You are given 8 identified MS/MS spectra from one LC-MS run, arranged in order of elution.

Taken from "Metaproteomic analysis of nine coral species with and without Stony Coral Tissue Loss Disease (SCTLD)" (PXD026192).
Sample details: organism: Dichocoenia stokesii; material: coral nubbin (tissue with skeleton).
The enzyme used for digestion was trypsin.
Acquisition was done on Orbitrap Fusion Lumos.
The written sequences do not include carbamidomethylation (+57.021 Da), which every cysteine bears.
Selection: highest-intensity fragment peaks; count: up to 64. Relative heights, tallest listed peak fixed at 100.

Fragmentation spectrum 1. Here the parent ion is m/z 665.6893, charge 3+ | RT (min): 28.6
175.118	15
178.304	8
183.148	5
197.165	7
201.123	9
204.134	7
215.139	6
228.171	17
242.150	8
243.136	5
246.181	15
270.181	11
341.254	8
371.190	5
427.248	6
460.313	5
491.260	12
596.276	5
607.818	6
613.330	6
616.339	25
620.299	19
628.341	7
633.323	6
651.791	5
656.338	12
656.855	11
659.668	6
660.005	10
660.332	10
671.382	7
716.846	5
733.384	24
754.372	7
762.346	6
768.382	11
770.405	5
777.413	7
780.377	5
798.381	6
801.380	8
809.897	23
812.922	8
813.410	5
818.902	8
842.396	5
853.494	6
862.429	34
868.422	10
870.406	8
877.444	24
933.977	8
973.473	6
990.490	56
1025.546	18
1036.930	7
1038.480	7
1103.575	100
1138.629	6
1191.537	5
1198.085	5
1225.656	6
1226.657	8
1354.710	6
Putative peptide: KLEAAQESIGDHQQTIVK (prob. 99%)
Modifications: none
Share of listed intensity explained: 30%
Bond coverage: 12 of 17
Explained peaks:
* 246.181 = y(2)
* 460.313 = y(4)
* 853.494 = y(7)
* 427.248 = y(7)²⁺
* 1025.546 = y(9)
* 1138.629 = y(10)
* 1225.656 = y(11)
* 613.330 = y(11)²⁺
* 1354.710 = y(12)
* 777.413 = y(14)²⁺
* 812.922 = y(15)²⁺
* 877.444 = y(16)²⁺
* 933.977 = y(17)²⁺
* 770.405 = b(7)
* 768.382 = b(14)²⁺
* 818.902 = b(15)²⁺
* 228.171 = y(2)-H2O
* 341.254 = y(3)-H2O
* 868.422 = y(16)-H2O²⁺
* 809.897 = b(15)-H2O²⁺
* 660.005 = precursor-NH3³⁺
* 1226.657 = y(11) M+1

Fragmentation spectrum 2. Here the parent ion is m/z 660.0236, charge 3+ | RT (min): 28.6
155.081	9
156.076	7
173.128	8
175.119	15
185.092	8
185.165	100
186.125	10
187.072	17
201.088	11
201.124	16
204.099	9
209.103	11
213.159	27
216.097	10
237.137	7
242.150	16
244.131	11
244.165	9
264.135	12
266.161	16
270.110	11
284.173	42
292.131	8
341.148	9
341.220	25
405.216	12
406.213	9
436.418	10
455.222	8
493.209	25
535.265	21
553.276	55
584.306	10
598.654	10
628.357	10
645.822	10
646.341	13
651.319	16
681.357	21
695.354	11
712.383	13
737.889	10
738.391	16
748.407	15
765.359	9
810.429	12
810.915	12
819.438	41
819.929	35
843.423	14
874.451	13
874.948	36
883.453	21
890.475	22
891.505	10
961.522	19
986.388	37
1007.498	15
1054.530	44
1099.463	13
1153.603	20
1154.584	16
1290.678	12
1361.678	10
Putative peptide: VIQYLAHVSGQTKPGDHK (prob. 99%)
Modifications: none
Share of listed intensity explained: 58%
Bond coverage: 10 of 17
Explained peaks:
* 284.173 = y(2)
* 553.276 = y(5)
* 681.357 = y(6)
* 1054.530 = y(10)
* 1153.603 = y(11)
* 1290.678 = y(12)
* 645.822 = y(12)²⁺
* 1361.678 = y(13)
* 737.889 = y(14)²⁺
* 819.438 = y(15)²⁺
* 883.453 = y(16)²⁺
* 213.159 = b(2)
* 341.220 = b(3)
* 266.161 = y(2)-H2O
* 535.265 = y(5)-H2O
* 810.429 = y(15)-H2O²⁺
* 810.915 = y(15)-NH3²⁺
* 874.451 = y(16)-H2O²⁺
* 874.948 = y(16)-NH3²⁺
* 185.165 = a(2)
* 155.081 = int PG
* 209.103 = int AH
* 237.137 = int HV
* 242.150 = int IQ
* 244.131 = int VSG
* 264.135 = int QY-CO
* 270.110 = int PGD
* 292.131 = int QY
* 405.216 = int IQY
* 738.391 = y(14)²⁺ M+1

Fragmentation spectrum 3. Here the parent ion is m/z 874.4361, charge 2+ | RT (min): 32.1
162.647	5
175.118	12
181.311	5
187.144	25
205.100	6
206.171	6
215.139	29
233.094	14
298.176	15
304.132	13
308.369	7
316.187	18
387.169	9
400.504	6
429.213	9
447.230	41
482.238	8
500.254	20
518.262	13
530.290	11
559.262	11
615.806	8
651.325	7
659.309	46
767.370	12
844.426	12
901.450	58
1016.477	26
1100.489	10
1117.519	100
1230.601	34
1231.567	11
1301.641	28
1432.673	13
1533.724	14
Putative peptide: TLTMAITDGGKPDNTGR (prob. 99%)
Modifications: none
Share of listed intensity explained: 90%
Bond coverage: 11 of 16
Explained peaks:
* 175.118 = y(1)
* 659.309 = y(6)
* 844.426 = y(8)
* 901.450 = y(9)
* 1016.477 = y(10)
* 1117.519 = y(11)
* 559.262 = y(11)²⁺
* 1230.601 = y(12)
* 615.806 = y(12)²⁺
* 1432.673 = y(14)
* 1533.724 = y(15)
* 767.370 = y(15)²⁺
* 215.139 = b(2)
* 316.187 = b(3)
* 447.230 = b(4)
* 518.262 = b(5)
* 1301.641 = b(13)
* 651.325 = b(13)²⁺
* 1100.489 = y(11)-NH3
* 298.176 = b(3)-H2O
* 429.213 = b(4)-H2O
* 500.254 = b(5)-H2O
* 187.144 = a(2)
* 205.100 = int TM-CO
* 233.094 = int TM
* 304.132 = int TMA

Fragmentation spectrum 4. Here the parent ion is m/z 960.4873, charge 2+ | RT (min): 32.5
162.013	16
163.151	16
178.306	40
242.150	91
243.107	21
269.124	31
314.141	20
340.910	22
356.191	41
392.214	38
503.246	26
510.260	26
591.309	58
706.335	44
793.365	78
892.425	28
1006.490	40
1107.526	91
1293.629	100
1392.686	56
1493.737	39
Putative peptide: IQNATVSVTNVSDAQGSTK (prob. 99%)
Modifications: none
Share of listed intensity explained: 84%
Bond coverage: 12 of 18
Explained peaks:
* 392.214 = y(4)
* 591.309 = y(6)
* 706.335 = y(7)
* 793.365 = y(8)
* 892.425 = y(9)
* 1006.490 = y(10)
* 1107.526 = y(11)
* 1293.629 = y(13)
* 1392.686 = y(14)
* 1493.737 = y(15)
* 242.150 = b(2)
* 356.191 = b(3)
* 503.246 = y(5)-NH3
* 510.260 = b(5)-H2O
* 243.107 = int QN

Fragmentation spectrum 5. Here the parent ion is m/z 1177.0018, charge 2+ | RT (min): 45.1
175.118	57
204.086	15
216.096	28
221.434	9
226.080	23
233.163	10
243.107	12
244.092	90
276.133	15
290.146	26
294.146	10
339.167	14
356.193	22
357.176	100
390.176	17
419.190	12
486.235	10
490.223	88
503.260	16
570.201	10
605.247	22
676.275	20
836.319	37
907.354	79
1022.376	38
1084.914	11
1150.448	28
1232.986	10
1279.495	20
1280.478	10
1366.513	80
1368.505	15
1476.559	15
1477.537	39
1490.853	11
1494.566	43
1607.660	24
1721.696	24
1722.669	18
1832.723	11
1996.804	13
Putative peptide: NELFQNLQSEQDACADAEDR (prob. 98%)
Modifications: only the fixed ones
Share of listed intensity explained: 87%
Bond coverage: 16 of 19
Explained peaks:
* 175.118 = y(1)
* 290.146 = y(2)
* 419.190 = y(3)
* 490.223 = y(4)
* 605.247 = y(5)
* 836.319 = y(7)
* 907.354 = y(8)
* 1022.376 = y(9)
* 1150.448 = y(10)
* 1279.495 = y(11)
* 1366.513 = y(12)
* 1494.566 = y(13)
* 1607.660 = y(14)
* 1721.696 = y(15)
* 1996.804 = y(17)
* 244.092 = b(2)
* 357.176 = b(3)
* 1476.559 = y(13)-H2O
* 1477.537 = y(13)-NH3
* 1832.723 = y(16)-NH3
* 226.080 = b(2)-H2O
* 339.167 = b(3)-H2O
* 486.235 = b(4)-H2O
* 216.096 = a(2)
* 243.107 = int QN
* 276.133 = int FQ
* 356.193 = int QNL
* 390.176 = int FQN
* 503.260 = int LFQN

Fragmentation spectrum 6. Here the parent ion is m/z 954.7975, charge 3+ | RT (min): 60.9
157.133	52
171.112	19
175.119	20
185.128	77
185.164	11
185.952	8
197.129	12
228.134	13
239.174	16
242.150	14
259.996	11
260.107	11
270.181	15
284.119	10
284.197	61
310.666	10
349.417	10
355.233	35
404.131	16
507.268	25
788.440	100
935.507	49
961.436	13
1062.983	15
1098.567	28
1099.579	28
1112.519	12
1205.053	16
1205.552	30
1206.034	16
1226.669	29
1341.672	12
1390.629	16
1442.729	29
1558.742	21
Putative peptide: ALVAVGEVCQDYDTDKYFPALGFGAR (prob. 90%)
Modifications: only the fixed ones
Share of listed intensity explained: 76%
Bond coverage: 11 of 25
Explained peaks:
* 175.119 = y(1)
* 507.268 = y(5)
* 788.440 = y(8)
* 935.507 = y(9)
* 1098.567 = y(10)
* 1226.669 = y(11)
* 1442.729 = y(13)
* 1205.053 = y(21)²⁺
* 185.128 = b(2)
* 284.197 = b(3)
* 355.233 = b(4)
* 157.133 = a(2)
* 171.112 = int VA
* 228.134 = int AVG
* 242.150 = int ALG
* 260.107 = int VC
* 270.181 = int VAV
* 1099.579 = y(10) M+1
* 1205.552 = y(21)²⁺ M+1

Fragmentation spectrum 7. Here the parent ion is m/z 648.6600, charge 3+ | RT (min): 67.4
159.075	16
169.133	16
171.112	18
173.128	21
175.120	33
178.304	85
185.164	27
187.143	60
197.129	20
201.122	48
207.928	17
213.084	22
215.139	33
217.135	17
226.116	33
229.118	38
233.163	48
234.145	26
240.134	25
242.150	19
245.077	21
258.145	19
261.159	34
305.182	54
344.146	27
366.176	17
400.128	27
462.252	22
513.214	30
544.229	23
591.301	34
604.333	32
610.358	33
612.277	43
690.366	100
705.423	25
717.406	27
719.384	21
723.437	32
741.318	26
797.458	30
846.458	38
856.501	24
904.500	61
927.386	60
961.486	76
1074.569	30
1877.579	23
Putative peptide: M(ox)HDIVEEGITIVEDISK (prob. 98%)
Modifications: oxidation on M1
Share of listed intensity explained: 29%
Bond coverage: 10 of 16
Explained peaks:
* 234.145 = y(2)
* 462.252 = y(4)
* 591.301 = y(5)
* 690.366 = y(6)
* 904.500 = y(8)
* 400.128 = b(3)
* 513.214 = b(4)
* 612.277 = b(5)
* 741.318 = b(6)
* 927.386 = b(8)
* 344.146 = int VED
* 366.176 = int HDI

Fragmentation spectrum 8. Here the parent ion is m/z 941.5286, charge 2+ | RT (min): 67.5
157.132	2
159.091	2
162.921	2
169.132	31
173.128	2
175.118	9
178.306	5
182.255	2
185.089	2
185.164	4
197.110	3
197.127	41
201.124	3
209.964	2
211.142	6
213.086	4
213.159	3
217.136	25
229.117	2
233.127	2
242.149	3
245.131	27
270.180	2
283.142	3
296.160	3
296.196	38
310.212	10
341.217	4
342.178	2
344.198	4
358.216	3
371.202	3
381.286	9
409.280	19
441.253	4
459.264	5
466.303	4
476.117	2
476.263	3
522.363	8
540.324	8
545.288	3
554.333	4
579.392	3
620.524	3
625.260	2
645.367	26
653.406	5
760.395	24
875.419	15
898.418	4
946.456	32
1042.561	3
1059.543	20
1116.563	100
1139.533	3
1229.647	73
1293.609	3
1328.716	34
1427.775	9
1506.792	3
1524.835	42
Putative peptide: LMLPVVIGLADDSVANVR (prob. 99%)
Modifications: none
Share of listed intensity explained: 85%
Bond coverage: 13 of 17
Explained peaks:
* 175.118 = y(1)
* 459.264 = y(4)
* 645.367 = y(6)
* 760.395 = y(7)
* 875.419 = y(8)
* 946.456 = y(9)
* 1059.543 = y(10)
* 1116.563 = y(11)
* 1229.647 = y(12)
* 1328.716 = y(13)
* 1427.775 = y(14)
* 1524.835 = y(15)
* 245.131 = b(2)
* 358.216 = b(3)
* 554.333 = b(5)
* 653.406 = b(6)
* 371.202 = y(3)-NH3
* 441.253 = y(4)-H2O
* 217.136 = a(2)
* 169.132 = int PV-CO
* 185.164 = int VI-CO
* 197.127 = int PV
* 211.142 = int LP
* 213.159 = int VI
* 242.149 = int GLA
* 270.180 = int VIG
* 296.196 = int PVV
* 310.212 = int LPV
* 409.280 = int LPVV
* 466.303 = int PVVIG